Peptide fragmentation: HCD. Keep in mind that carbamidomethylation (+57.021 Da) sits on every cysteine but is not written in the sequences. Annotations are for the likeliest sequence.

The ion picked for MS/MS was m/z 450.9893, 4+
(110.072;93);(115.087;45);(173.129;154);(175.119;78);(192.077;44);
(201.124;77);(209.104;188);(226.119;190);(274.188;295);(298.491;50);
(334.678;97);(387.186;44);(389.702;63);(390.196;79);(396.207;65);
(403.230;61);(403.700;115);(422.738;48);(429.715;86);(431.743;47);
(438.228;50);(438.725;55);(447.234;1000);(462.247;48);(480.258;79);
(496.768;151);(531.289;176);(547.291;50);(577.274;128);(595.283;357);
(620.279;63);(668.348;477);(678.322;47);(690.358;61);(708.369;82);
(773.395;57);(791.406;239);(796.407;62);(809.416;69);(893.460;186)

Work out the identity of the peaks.
175.12 = y1+ +R, 274.19 = y2+ +V, 403.23 = y3+ +E, 531.29 = y4+ +Q, 668.35 = y5+ +H, 334.68 = y5++, 796.41 = y6+ +Q, 893.46 = y7+ +P, 447.23 = y7++, 298.49 = y7+++, 496.77 = y8++ +V, 547.29 = y9++ +T, 209.10 = b2+ +AH, 480.26 = b5+ +TGL, 595.28 = b6+ +D, 708.37 = b7+ +L, 809.42 = b8+ +T, 389.70 = y6-H2O++, 390.20 = y6-NH3++, 438.23 = y7-H2O++, 462.25 = b5-H2O+, 577.27 = b6-H2O+, 690.36 = b7-H2O+, 791.41 = b8-H2O+, 396.21 = b8-H2O++, 173.13 = int TV-CO, 201.12 = int TV, 226.12 = int PQ, 387.19 = int TGLD, 620.28 = int PQHQE, 110.07 = imm. H, 438.73 = y7-H2O++ 13C

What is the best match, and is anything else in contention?
AHTGLDLTVPQHQEVR [near certain, 99%]